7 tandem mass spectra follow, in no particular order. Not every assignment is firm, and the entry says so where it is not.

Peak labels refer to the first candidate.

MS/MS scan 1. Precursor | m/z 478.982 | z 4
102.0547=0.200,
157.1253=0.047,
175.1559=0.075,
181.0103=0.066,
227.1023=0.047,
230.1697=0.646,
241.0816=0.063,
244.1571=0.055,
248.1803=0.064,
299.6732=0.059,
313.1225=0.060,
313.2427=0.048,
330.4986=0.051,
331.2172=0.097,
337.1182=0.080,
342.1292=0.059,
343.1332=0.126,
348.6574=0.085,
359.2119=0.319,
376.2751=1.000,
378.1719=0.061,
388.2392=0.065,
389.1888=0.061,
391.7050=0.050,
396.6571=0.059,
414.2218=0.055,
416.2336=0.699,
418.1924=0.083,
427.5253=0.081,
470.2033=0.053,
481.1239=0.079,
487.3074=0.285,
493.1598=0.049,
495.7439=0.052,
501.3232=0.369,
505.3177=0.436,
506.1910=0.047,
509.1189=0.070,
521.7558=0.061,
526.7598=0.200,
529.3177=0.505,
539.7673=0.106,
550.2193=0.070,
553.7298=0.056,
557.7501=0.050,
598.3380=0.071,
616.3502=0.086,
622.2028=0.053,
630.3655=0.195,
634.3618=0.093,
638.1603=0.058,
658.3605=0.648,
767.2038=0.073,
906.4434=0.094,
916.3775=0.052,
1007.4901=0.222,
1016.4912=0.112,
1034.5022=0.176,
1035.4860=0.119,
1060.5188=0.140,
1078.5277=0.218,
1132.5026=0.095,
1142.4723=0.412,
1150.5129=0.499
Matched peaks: none made
Suggested sequence: none found

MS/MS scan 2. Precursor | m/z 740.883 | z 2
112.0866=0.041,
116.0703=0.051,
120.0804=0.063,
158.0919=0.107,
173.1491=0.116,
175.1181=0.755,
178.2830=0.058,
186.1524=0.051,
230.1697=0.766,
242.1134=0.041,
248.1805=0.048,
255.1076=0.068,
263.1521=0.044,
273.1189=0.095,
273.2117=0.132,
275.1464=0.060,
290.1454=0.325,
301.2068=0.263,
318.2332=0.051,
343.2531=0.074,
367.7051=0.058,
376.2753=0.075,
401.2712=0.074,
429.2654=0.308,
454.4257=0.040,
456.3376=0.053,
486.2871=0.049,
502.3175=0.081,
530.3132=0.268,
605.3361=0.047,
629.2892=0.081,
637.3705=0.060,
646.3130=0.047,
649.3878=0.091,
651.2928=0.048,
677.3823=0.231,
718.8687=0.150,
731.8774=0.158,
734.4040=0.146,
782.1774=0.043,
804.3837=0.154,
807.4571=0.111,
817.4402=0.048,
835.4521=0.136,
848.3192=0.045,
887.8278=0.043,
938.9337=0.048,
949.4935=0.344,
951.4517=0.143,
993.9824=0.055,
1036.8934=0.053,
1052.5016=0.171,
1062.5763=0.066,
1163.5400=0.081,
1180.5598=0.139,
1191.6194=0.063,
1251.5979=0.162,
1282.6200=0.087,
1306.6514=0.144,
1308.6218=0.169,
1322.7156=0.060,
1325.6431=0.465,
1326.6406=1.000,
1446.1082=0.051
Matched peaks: 175.1181 [y1 +R], 290.1454 [y2 +D], 646.3130 [y5 +NLE], 804.3837 [y7 +GT], 951.4517 [y8 +F], 1052.5016 [y9 +T], 1180.5598 [y10 +Q], 301.2068 [b1 +(+229.16)-A], 429.2654 [b2 +Q], 530.3132 [b3 +T], 677.3823 [b4 +F], 734.4040 [b5 +G], 835.4521 [b6 +T], 949.4935 [b7 +N], 1062.5763 [b8 +L], 1191.6194 [b9 +E], 1306.6514 [b10 +D], 158.0919 [y1-NH3], 273.1189 [y2-NH3], 629.2892 [y5-NH3], 1163.5400 [y10-NH3], 817.4402 [b6-H2O], 273.2117 [a1], 401.2712 [a2], 502.3175 [a3], 649.3878 [a4], 807.4571 [a6], 731.8774 [precursor-H2O++], 112.0866 [R-NH3 immonium], 120.0804 [F immonium], 230.1697 [tag ion]
Suggested sequence: (+229.16)-AQTFGTNLEDR [very high]
Bond coverage: 10 of 10
Species: Mus musculus
Specificity: one end was not made by the enzyme

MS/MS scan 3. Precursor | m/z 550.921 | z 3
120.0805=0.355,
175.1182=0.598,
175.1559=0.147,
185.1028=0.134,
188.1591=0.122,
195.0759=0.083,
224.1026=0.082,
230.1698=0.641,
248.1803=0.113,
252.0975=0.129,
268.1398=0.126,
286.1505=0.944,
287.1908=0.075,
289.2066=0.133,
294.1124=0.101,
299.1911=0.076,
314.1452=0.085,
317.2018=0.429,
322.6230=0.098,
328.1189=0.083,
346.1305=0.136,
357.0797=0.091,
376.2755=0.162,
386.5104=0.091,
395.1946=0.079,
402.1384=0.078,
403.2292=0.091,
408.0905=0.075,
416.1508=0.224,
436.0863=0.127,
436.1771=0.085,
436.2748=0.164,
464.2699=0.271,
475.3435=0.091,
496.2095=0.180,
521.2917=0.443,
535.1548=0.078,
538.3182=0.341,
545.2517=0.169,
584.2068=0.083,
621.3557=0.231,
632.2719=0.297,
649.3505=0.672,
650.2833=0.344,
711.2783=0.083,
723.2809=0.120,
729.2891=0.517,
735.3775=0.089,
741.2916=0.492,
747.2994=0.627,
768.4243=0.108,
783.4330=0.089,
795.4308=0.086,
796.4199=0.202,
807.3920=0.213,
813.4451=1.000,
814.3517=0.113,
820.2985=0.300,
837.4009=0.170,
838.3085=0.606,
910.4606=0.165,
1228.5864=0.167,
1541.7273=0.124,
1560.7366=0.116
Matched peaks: 175.1182 [y1 +R], 328.1189 [y2 +E(+23.96)], 294.1124 [y4++ +C(+57.02)V], 322.6230 [y5++ +G], 741.2916 [y6 +P], 317.2018 [b1 +(+229.16)-S], 464.2699 [b2 +F], 521.2917 [b3 +G], 649.3505 [b4 +Q], 796.4199 [b5 +F], 910.4606 [b6 +N], 723.2809 [y6-H2O], 838.3085 [y7-NH3], 289.2066 [a1], 436.2748 [a2], 621.3557 [a4], 768.4243 [a5], 120.0805 [F immonium], 230.1698 [tag ion]
Suggested sequence: (+229.16)-SFGQFNPGC(+57.02)VER with an aluminium ion in place of three protons (+23.958 Da) (unlocalised) [high]
Species: Mus musculus

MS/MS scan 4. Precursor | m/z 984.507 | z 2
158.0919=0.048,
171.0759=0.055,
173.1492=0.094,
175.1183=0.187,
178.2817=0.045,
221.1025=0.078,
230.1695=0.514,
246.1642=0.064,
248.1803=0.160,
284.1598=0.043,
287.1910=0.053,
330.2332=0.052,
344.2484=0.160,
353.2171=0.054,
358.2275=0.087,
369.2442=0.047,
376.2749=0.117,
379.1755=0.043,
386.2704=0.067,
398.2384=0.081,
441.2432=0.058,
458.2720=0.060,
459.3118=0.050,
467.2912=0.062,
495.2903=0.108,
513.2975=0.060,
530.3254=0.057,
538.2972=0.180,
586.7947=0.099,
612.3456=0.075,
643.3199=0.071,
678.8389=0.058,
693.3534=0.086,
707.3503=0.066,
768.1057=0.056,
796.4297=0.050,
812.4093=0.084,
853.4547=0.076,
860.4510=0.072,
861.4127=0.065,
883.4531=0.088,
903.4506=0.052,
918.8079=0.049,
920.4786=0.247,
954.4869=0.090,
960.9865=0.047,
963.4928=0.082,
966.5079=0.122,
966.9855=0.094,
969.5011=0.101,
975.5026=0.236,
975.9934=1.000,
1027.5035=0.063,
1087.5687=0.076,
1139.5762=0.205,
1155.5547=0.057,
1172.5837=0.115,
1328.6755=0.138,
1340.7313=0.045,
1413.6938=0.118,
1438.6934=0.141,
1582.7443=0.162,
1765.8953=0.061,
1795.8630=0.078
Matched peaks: 175.1183 [y1 +R], 458.2720 [y4 +P(+15.99)GL], 612.3456 [y6 +GP], 796.4297 [y8 +P(+15.99)A], 853.4547 [y9 +G], 1139.5762 [y13], 1438.6934 [y16 +P(+15.99)GE], 1582.7443 [y18 +GS], 386.2704 [b1 +(+229.16)-R], 530.3254 [b3 +GS], 1172.5837 [b11], 586.7947 [b11++], 643.3199 [b12++ +P(+15.99)], 678.8389 [b13++ +A], 1413.6938 [b14 +G], 707.3503 [b14++], 158.0919 [y1-NH3], 441.2432 [y4-NH3], 538.2972 [y5-NH3], 513.2975 [b3-NH3], 883.4531 [b7-NH3], 1027.5035 [b9-NH3], 1155.5547 [b11-NH3], 975.5026 [precursor-H2O++], 975.9934 [precursor-NH3++], 171.0759 [int(P(+15.99)G)], 284.1598 [int(P(+15.99)GL)], 230.1695 [tag ion]
Suggested sequence: (+229.16)-RGSP(+15.99)GEAGSAGP(+15.99)AGPP(+15.99)GLR [moderate]

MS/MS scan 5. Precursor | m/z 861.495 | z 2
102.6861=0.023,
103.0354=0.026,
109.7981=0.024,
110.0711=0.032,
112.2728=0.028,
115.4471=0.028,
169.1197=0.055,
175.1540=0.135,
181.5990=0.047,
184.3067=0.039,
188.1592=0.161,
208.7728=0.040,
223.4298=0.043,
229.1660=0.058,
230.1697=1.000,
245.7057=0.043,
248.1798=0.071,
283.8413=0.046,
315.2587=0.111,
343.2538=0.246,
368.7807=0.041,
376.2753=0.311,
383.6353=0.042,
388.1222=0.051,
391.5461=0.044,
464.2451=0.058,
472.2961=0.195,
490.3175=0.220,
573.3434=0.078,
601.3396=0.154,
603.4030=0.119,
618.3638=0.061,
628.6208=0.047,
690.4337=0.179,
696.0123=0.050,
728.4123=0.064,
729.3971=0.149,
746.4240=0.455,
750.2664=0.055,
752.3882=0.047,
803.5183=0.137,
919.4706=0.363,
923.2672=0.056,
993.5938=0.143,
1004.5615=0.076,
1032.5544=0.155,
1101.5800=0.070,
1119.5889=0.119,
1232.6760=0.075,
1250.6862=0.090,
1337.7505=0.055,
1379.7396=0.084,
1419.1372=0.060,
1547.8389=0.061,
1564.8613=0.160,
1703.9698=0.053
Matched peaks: 376.2753 [y1 +K(+229.16)], 490.3175 [y2 +N], 603.4030 [y3 +L], 690.4337 [y4 +S], 803.5183 [y5 +L], 993.5938 [y6 +W(+3.99)], 1250.6862 [y8 +EQ], 1379.7396 [y9 +E], 343.2538 [b1 +(+229.16)-L], 472.2961 [b2 +E], 601.3396 [b3 +E], 729.3971 [b4 +Q], 919.4706 [b5 +W(+3.99)], 1032.5544 [b6 +L], 1119.5889 [b7 +S], 1232.6760 [b8 +L], 1101.5800 [b7-H2O], 315.2587 [a1], 573.3434 [a3], 1004.5615 [a6], 230.1697 [tag ion]
Suggested sequence: (+229.16)-LEEQW(+3.99)LSLNK(+229.16) [high]
Bond coverage: 9 of 9
Species: Mus musculus

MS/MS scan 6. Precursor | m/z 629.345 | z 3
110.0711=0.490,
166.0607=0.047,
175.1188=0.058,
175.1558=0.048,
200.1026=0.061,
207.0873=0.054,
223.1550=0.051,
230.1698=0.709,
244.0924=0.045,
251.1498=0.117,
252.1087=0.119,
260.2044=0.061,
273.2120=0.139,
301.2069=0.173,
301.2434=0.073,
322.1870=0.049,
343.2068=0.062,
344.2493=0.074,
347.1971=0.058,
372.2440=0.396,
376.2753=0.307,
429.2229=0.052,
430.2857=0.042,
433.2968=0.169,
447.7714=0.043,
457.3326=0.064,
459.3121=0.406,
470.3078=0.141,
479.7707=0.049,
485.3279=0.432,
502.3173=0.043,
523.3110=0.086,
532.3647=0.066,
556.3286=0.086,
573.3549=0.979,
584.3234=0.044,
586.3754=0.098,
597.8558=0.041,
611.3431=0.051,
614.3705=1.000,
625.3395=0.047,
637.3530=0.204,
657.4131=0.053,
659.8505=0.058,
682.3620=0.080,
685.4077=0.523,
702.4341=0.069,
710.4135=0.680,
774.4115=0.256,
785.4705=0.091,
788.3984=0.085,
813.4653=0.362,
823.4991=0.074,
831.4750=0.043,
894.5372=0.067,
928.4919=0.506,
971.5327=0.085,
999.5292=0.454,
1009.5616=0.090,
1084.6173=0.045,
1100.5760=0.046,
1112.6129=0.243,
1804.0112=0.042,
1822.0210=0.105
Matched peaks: 376.2753 [y1 +K(+229.16)], 523.3110 [y2 +M(+15.99)], 637.3530 [y3 +N], 774.4115 [y4 +H], 479.7707 [y6++ +AL], 301.2069 [b1 +(+229.16)-A], 372.2440 [b2 +A], 485.3279 [b3 +L], 614.3705 [b4 +E], 685.4077 [b5 +A], 813.4653 [b6 +Q], 928.4919 [b7 +N(+0.98)], 999.5292 [b8 +A], 1112.6129 [b9 +L], 625.3395 [b10++ +H], 682.3620 [b11++ +N], 459.3121 [y2-CH4SO], 573.3549 [y3-CH4SO], 710.4135 [y4-CH4SO], 823.4991 [y5-CH4SO], 894.5372 [y6-CH4SO], 447.7714 [y6-CH4SO++], 1009.5616 [y7-CH4SO], 273.2120 [a1], 344.2493 [a2], 457.3326 [a3], 586.3754 [a4], 657.4131 [a5], 785.4705 [a6], 971.5327 [a8], 1084.6173 [a9], 200.1026 [int(AQ)], 223.1550 [int(LH-CO)], 244.0924 [int(QN(+0.98))], 251.1498 [int(LH)], 252.1087 [int(HN)], 322.1870 [int(ALH)], 110.0711 [H immonium], 230.1698 [tag ion]
Suggested sequence: (+229.16)-AALEAQN(+0.98)ALHNM(+15.99)K(+229.16) [very high]
Bond coverage: 12 of 12
Species: Mus musculus

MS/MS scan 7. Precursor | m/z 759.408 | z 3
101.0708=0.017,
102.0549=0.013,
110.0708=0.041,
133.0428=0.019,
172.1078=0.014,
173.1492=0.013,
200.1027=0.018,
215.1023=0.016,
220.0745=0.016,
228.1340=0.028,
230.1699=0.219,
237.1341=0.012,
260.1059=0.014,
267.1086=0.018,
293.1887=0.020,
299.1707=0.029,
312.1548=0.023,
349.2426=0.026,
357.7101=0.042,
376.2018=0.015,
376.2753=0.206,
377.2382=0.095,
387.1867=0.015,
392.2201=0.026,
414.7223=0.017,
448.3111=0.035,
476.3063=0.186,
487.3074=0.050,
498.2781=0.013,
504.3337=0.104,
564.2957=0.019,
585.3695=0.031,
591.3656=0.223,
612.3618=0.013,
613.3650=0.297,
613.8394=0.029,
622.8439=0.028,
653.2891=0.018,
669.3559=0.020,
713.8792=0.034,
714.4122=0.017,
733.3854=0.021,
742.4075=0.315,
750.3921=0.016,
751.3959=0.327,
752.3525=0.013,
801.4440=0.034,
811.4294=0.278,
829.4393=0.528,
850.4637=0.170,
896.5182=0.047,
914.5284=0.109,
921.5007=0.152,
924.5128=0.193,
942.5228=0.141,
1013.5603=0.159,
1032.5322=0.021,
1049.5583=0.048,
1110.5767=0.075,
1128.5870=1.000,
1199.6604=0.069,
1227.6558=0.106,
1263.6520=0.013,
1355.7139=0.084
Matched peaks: 376.2753 [y1 +K(+229.16)], 504.3337 [y2 +Q], 591.3656 [y3 +S], 751.3959 [y4 +C(+57.02)], 376.2018 [y4++], 850.4637 [y5 +V], 921.5007 [y6 +A], 1049.5583 [y7 +Q], 1263.6520 [y9 +DV], 377.2382 [b1 +(+229.16)-F], 476.3063 [b2 +V], 613.3650 [b3 +H], 742.4075 [b4 +E], 829.4393 [b5 +S], 942.5228 [b6 +L], 1013.5603 [b7 +A], 1128.5870 [b8 +D], 1227.6558 [b9 +V], 1355.7139 [b10 +Q], 713.8792 [b11++ +A], 487.3074 [y2-NH3], 733.3854 [y4-H2O], 1032.5322 [y7-NH3], 811.4294 [b5-H2O], 924.5128 [b6-H2O], 498.2781 [b7-H2O++], 1110.5767 [b8-H2O], 669.3559 [b10-H2O++], 349.2426 [a1], 448.3111 [a2], 585.3695 [a3], 714.4122 [a4], 801.4440 [a5], 914.5284 [a6], 1199.6604 [a9], 172.1078 [int(QA-CO)], 200.1027 [int(QA)], 215.1023 [int(DV)], 228.1340 [int(VQ)], 237.1341 [int(VH)], 260.1059 [int(VC(+57.02))], 267.1086 [int(HE)], 299.1707 [int(VQA)], 387.1867 [int(SLAD)], 101.0708 [Q immonium], 102.0549 [E immonium], 110.0708 [H immonium], 133.0428 [C(cam) immonium], 230.1699 [tag ion]
Suggested sequence: (+229.16)-FVHESLADVQAVC(+57.02)SQK(+229.16) [very high]
Bond coverage: 15 of 15
Species: Bos taurus
Specificity: one end was not made by the enzyme

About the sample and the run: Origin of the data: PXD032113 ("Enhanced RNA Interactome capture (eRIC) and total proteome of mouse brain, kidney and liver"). Taxon: Mus musculus. Organ cryosections UV-crosslinked (254 nm) or not, lysed, poly(A) RNPs captured on LNA2.T beads and RNase-eluted; SP3 digestion, TMT10plex labelling, high-pH fractionation; nano-LC C18 on Orbitrap Fusion Lumos, positive DDA. Digestion of the proteins employed trypsin. The instrument was Orbitrap Fusion Lumos.